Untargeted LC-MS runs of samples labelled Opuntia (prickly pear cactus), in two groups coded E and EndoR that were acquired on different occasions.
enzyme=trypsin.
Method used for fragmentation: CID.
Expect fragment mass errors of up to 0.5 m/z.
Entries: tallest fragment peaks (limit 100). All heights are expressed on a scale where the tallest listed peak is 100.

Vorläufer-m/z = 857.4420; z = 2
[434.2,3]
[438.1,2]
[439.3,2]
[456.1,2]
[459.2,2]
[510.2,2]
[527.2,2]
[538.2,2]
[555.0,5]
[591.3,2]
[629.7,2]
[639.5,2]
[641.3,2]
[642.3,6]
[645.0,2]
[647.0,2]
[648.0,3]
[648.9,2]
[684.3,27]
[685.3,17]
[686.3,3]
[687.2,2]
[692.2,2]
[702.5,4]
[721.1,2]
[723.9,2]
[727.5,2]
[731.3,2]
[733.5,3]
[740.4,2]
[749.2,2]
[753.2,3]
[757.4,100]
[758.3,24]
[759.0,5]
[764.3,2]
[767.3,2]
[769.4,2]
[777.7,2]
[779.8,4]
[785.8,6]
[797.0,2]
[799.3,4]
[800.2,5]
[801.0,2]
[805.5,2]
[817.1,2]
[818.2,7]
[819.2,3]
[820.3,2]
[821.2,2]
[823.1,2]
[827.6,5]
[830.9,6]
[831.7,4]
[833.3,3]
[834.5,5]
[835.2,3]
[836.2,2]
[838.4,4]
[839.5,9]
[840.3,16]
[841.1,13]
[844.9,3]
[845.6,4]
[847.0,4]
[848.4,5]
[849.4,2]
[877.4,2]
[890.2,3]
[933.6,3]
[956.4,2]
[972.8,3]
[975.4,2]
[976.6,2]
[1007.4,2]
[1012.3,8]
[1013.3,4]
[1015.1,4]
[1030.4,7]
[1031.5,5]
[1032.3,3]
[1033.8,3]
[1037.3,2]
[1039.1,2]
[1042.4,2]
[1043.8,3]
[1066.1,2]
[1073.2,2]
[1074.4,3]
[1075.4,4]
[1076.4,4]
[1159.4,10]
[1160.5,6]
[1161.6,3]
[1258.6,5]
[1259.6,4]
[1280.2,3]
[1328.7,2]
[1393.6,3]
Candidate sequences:
  VGGEIVFGGVDPQHFR, 0.90
Chemical formula: C78H116N22O22 | Precursor error: +3.5 ppm | Observed mass: 1712.869 Da
Peak assignments: y3 459.2, y6 799.3, y10 1159.4, y11 1258.6, b5 456.1, b11 1030.4, a6 527.2, a8 731.3, y5 or b7-H2O 684.3, b11 13C 1031.5, y10 13C 1160.5, y11 13C 1259.6